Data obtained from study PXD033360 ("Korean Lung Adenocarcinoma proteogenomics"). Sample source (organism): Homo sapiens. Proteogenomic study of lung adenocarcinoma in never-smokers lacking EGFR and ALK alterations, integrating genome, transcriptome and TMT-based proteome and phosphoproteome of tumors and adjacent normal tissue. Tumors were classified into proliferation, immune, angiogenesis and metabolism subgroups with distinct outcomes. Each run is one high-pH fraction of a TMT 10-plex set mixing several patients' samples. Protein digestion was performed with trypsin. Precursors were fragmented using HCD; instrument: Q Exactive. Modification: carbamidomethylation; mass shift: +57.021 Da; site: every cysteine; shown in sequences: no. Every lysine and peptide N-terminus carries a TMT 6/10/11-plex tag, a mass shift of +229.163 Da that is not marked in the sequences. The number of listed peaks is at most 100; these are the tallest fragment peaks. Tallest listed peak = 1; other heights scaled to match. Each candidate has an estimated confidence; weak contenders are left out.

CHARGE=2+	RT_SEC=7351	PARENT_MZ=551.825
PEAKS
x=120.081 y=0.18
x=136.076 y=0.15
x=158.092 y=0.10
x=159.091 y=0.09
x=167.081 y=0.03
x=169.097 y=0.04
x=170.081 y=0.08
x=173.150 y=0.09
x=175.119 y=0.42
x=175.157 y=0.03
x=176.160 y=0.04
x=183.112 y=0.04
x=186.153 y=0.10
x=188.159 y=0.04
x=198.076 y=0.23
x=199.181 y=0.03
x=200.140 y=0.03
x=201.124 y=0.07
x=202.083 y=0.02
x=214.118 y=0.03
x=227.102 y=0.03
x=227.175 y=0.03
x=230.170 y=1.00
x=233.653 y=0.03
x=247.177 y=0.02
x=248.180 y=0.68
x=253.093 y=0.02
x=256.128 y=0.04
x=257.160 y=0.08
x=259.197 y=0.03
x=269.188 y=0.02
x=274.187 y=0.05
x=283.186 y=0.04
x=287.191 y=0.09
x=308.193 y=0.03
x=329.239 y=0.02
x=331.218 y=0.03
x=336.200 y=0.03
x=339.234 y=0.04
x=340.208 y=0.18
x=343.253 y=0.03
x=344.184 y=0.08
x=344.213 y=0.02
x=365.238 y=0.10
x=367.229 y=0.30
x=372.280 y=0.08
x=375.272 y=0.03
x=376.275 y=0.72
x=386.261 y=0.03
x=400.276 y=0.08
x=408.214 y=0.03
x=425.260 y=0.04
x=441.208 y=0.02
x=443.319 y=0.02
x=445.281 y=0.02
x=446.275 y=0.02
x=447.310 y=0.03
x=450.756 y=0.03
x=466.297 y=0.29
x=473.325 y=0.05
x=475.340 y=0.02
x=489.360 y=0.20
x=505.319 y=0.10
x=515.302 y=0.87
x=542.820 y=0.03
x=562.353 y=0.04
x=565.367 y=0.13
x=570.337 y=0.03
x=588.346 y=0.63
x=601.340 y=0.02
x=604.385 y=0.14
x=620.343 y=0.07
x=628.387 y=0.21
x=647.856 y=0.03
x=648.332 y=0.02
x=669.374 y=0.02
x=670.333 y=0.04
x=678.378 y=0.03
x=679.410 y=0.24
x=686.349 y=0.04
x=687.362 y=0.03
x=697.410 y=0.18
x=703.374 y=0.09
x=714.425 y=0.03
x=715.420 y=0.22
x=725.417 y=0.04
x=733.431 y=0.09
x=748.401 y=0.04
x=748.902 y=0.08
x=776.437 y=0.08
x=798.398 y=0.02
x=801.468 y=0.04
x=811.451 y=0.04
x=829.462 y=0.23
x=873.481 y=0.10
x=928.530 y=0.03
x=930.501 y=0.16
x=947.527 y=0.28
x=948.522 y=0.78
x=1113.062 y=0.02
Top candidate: GLDISNVR, high
Chemical formula: C44[13C]4H84N13[15N]O15
Theoretical neutral mass: 1101.6345 Da
Share of listed intensity explained: 38%
Backbone bonds with an ion: 7 of 7
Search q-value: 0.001
Source protein: ATP-dependent RNA helicase DDX3Y (DDX3Y, O15523)
Position in protein: 502-509
Protein's organism: Homo sapiens
Measured neutral mass: 1101.635 Da
Annotation: 158.092 y(1)-NH3, 175.119 y(1), 230.170 cleaved tag, 257.160 y(2)-NH3, 259.197 a(1), 274.187 y(2), 287.191 b(1), 372.280 a(2), 400.276 b(2), 515.302 b(3), 542.820 precursor-H2O^2, 570.337 y(5)-H2O, 588.346 y(5), 628.387 b(4), 686.349 y(6)-NH3, 697.410 b(5)-H2O, 703.374 y(6), 715.420 b(5), 801.468 a(6), 811.451 b(6)-H2O, 829.462 b(6), 928.530 b(7)